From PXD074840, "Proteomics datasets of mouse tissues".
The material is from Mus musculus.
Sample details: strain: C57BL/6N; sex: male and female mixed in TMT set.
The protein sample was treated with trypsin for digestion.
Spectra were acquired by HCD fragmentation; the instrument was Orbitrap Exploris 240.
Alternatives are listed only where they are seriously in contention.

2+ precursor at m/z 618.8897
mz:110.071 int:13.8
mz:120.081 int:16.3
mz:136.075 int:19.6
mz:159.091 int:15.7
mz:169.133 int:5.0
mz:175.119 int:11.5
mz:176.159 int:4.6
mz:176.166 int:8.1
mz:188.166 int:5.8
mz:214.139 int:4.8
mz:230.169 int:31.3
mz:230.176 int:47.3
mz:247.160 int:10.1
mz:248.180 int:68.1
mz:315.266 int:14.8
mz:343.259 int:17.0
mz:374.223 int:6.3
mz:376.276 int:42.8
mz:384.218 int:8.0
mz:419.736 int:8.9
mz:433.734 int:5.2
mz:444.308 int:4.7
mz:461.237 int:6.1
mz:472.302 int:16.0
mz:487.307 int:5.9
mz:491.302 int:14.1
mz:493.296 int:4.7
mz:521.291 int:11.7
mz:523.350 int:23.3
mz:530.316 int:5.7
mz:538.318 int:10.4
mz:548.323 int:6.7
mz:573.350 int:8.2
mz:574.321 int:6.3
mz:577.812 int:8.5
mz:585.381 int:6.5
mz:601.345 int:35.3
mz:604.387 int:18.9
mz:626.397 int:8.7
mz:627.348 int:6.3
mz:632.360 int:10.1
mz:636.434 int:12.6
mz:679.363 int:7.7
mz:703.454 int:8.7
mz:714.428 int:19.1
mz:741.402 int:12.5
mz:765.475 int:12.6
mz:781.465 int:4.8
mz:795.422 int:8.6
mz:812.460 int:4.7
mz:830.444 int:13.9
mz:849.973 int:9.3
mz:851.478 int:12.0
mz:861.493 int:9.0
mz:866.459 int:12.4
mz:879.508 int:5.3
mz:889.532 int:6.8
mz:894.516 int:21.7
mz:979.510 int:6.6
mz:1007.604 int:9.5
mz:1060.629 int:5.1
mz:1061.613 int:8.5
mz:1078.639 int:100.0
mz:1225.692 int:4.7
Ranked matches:
  GGK[TMT6plex]EFLK[TMT6plex]	75%
Neutral mass: 1235.765 Da
Identified fragments:
376.28,y1
601.35,b4
230.17,intact tag
120.08,immonium F
472.30,b3
765.48,y4
636.43,y3
861.49,b6
573.35,a4
444.31,a3